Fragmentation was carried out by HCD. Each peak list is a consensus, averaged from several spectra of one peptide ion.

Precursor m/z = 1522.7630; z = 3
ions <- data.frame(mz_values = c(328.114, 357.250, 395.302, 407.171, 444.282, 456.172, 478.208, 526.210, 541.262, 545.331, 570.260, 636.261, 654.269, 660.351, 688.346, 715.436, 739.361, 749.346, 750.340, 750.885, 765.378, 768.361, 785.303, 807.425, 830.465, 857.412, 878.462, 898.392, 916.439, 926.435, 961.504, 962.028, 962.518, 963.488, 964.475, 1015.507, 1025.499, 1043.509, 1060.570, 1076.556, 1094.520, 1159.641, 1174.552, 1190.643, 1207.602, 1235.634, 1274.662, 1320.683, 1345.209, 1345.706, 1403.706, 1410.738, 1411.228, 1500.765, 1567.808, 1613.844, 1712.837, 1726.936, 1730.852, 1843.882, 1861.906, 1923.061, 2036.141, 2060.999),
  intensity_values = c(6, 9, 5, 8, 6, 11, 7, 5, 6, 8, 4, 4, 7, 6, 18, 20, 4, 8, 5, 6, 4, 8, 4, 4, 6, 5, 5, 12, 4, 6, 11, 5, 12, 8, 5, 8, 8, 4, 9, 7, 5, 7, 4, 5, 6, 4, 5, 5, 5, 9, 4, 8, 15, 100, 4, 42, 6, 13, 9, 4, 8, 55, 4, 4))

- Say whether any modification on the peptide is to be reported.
  The answer is yes: oxidation on M17.

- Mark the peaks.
  357.250 [y3 +PIK] | 444.282 [y4 +S] | 545.331 [y5 +T] | 715.436 [y7 +GI] | 830.465 [y8 +D] | 961.504 [y9 +M] | 1060.570 [y10 +V] | 1159.641 [y11 +V] | 1274.662 [y12 +D] | 1403.706 [y13 +E] | 1500.765 [y14 +P] | 750.885 [y14++] | 1613.844 [y15 +L] | 807.425 [y15++] | 1726.936 [y16 +I] | 1923.061 [y18 +PV] | 962.028 [y18++] | 2036.141 [y19 +L] | 1345.209 [y25++] | 407.171 [b3 +YWG] | 478.208 [b4 +A] | 688.346 [b6 +PI] | 916.439 [b8 +PM] | 1015.507 [b9 +V] | 1730.852 [b16] | 1712.837 [b16-H2O] | 660.351 [a6] | 328.114 [internal-PDD] | 456.172 [internal-PDDQ] | 526.210 [internal-PTPDD] | 654.269 [internal-PTPDDQ] | 962.518 [y9 13C] | 1345.706 [y25++ 13C]

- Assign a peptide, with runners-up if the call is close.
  {"YWGAPIPMVTLEDGTVM[Oxidation]PTPDDQLPVILPEDVVMDGITSPIK": "98%"}